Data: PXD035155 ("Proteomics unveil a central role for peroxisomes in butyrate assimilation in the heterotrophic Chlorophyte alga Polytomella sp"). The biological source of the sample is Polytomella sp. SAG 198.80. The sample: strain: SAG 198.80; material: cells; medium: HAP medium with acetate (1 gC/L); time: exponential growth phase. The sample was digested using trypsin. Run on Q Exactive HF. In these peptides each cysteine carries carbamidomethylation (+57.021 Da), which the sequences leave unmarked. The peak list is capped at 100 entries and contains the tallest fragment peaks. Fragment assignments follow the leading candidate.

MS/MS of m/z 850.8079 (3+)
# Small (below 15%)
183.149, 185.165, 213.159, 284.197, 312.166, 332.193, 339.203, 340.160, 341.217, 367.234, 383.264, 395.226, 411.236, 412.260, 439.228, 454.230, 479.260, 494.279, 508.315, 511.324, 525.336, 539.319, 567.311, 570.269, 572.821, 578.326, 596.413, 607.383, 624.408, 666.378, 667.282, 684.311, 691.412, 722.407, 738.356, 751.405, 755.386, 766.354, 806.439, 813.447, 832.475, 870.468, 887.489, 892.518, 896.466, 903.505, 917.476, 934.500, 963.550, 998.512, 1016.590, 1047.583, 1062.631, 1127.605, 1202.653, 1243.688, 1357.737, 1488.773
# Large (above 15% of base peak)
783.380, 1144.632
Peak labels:
332.193 y3
479.260 y4
578.326 y5
691.412 y6
806.439 y7
934.500 y8
1047.583 y9
1144.632 y10
572.821 y10^2+
1243.688 y11
1357.737 y12
1488.773 y13
213.159 b2
341.217 b3
511.324 b5
624.408 b6
892.518 b10
963.550 b11
1062.631 b12
917.476 y8-NH3
1127.605 y10-NH3
607.383 b6-NH3
185.165 a2
596.413 a6
284.197 IGI internal
339.203 PLQ internal
340.160 PGGGA internal
439.228 PGGGAV internal
454.230 PLQD internal
567.311 PLQDL internal
666.378 PLQDLV internal
Interpretation: LVQIGIPGGGAVMNVPLQDLVFGQK - 99%
Mods: none
Elemental formula: C116H192N30O32S
Mass error: -0.8 ppm
Share of listed intensity explained: 74%
Bonds covered: 17 of 24
Residues the ladder does not order: L1-V2, I4-G5, P7-G10, G23-K25